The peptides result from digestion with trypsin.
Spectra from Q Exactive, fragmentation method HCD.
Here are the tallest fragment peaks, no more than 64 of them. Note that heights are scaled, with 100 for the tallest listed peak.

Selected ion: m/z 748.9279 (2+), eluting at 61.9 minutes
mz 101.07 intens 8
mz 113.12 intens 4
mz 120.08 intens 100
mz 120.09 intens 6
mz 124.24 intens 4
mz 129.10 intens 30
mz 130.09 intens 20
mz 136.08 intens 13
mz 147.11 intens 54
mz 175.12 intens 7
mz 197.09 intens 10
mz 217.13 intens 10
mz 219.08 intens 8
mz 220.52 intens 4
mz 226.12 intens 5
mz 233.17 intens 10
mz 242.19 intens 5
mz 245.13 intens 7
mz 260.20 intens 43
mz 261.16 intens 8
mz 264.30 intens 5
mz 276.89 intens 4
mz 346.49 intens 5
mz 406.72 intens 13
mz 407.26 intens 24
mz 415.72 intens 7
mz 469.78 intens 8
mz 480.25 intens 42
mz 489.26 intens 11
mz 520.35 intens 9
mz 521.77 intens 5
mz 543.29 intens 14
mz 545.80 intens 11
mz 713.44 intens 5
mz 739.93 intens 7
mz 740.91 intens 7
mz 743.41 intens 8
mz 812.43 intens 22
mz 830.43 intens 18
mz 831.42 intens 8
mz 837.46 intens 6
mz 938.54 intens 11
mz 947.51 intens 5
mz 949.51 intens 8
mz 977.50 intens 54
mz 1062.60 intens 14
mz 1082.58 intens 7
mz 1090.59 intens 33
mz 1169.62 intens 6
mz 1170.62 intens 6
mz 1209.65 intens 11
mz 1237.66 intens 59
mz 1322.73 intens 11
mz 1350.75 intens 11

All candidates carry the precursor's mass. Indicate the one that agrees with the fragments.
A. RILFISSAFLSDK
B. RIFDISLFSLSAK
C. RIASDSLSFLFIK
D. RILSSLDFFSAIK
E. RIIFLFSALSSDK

Final answer: C, RIASDSLSFLFIK. The b and y ions that match come to 2 for A, 2 for B, 14 for C, 4 for D and 2 for E.

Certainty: 99%
Peak assignments:
* 120.08 = Imm-F
* 129.10 = y(1)-H2O
* 130.09 = y(1)-NH3
* 147.11 = y(1)
* 233.17 = internal FL-CO
* 260.20 = y(2)
* 261.16 = internal FL
* 406.72 = b(8)-H2O^2
* 407.26 = y(3)
* 415.72 = b(8)^2
* 480.25 = b(9)-H2O^2
* 489.26 = b(9)^2
* 520.35 = y(4)
* 543.29 = b(5)
* 545.80 = b(10)^2
* 739.93 = p-H2O^2
* 743.41 = b(7)
* 812.43 = b(8)-H2O
* 830.43 = b(8)
* 949.51 = a(9)
* 977.50 = b(9)
* 1062.60 = a(10)
* 1090.59 = b(10)
* 1209.65 = y(11)-H2O
* 1237.66 = b(11)
* 1322.73 = y(12)-H2O
* 1350.75 = b(12)